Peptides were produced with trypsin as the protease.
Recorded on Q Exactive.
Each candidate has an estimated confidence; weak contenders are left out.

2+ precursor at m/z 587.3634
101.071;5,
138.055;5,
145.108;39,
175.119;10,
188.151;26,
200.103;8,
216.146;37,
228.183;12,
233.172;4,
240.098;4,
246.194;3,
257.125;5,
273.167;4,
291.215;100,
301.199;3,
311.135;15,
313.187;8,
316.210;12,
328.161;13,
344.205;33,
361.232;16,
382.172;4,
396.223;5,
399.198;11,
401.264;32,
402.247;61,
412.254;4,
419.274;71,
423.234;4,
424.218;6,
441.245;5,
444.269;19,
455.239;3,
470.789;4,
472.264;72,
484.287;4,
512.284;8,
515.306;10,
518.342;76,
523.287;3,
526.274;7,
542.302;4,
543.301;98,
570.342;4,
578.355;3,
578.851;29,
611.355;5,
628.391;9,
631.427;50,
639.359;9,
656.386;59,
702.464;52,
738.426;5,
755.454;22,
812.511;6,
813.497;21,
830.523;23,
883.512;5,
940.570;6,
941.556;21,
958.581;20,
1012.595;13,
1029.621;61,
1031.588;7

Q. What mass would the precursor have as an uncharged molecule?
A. The m/z less the proton mass (1.00728), all multiplied by 2, is 1172.712 Da.

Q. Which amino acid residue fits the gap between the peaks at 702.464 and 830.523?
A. Between the peaks lies a gap of 128.059, matching glutamine (Q), for which the residue mass is 128.059.

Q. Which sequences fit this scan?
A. (itraq4)-AQQALVQK(itraq4) (0.99)

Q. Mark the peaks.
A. 291.215 y1 | 419.274 y2 | 518.342 y3 | 631.427 y4 | 702.464 y5 | 830.523 y6 | 958.581 y7 | 216.146 b1 | 344.205 b2 | 472.264 b3 | 543.301 b4 | 656.386 b5 | 755.454 b6 | 883.512 b7 | 401.264 y2-H2O | 402.247 y2-NH3 | 813.497 y6-NH3 | 941.556 y7-NH3 | 455.239 b3-NH3 | 526.274 b4-NH3 | 639.359 b5-NH3 | 738.426 b6-NH3 | 188.151 a1 | 316.210 a2 | 444.269 a3 | 515.306 a4 | 628.391 a5 | 578.355 prec-H2O 2+ | 578.851 prec-NH3 2+ | 200.103 internal QA | 257.125 internal QQ | 313.187 internal QAL | 328.161 internal QQA | 412.254 internal QALV | 441.245 internal QQAL | 101.071 immonium Q | 145.108 cleaved tag

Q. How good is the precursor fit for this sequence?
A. Calculated m/z 587.3633 implies an error of +0.1 ppm.

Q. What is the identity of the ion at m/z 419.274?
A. The ion y2 gives the peak at m/z 419.274; it corresponds to the last 2 residues (QK), charge 1+.

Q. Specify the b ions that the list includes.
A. b1, b2, b3, b4, b5, b6 and b7.

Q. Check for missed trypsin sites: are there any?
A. Zero missed sites.